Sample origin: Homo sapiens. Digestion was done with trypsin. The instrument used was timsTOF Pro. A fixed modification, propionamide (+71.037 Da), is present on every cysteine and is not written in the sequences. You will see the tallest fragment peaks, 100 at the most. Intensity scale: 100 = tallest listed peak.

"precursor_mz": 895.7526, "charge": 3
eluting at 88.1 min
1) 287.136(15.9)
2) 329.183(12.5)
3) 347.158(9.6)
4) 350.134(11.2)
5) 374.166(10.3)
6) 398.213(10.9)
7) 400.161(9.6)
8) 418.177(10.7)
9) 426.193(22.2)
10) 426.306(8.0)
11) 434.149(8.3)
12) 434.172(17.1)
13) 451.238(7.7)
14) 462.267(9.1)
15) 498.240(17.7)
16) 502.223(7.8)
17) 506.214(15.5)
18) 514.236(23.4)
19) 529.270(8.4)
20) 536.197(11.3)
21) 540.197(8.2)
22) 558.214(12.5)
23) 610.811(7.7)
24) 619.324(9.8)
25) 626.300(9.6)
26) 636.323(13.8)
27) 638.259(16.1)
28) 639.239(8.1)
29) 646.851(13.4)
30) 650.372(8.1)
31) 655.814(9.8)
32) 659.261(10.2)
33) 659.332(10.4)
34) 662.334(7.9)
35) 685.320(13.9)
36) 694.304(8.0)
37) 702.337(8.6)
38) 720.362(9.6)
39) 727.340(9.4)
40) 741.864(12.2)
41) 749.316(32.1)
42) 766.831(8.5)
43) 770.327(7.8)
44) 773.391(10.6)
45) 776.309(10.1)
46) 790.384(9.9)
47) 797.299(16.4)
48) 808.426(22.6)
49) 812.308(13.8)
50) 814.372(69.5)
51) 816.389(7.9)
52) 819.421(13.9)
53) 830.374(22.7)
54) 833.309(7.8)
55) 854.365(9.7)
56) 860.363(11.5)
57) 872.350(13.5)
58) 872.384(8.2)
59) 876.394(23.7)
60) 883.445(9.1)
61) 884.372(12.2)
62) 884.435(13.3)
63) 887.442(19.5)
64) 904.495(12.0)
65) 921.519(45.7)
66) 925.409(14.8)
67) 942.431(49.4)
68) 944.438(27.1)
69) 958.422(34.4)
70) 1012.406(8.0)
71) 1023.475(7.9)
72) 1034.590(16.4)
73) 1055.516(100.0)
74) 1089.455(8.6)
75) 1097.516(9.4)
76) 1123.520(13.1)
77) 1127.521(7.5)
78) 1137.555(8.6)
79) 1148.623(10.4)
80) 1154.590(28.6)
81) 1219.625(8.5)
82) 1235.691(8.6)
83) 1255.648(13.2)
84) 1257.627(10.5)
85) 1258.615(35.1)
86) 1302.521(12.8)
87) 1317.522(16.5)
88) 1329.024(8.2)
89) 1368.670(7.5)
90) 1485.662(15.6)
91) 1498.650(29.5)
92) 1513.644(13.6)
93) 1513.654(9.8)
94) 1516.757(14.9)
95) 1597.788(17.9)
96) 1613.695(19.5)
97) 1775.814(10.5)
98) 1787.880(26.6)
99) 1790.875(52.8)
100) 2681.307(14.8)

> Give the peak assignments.
287.136 internal-TQG, 329.183 internal-IQS, 374.166 internal-STQG, 418.177 internal-TQGM, 434.172 b5, 498.240 y4, 619.324 y11-H2O++, 626.300 y5, 638.259 b7, 727.340 y6, 790.384 y14-H2O++, 812.308 b8, 814.372 y7, 925.409 y8-NH3, 942.431 y8, 1055.516 y9, 1137.555 y10-NH3, 1154.590 y10, 1255.648 y11, 1317.522 b12, 1513.644 b14-H2O, 1597.788 y14, 1613.695 b15-NH3

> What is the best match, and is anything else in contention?
SAM[+15.9949]GAGFCYINDLTVIQSTQGMYK
Estimated confidence: firm, 99%
Alternative assignments: none

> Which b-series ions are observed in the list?
b5, b7, b8 and b12.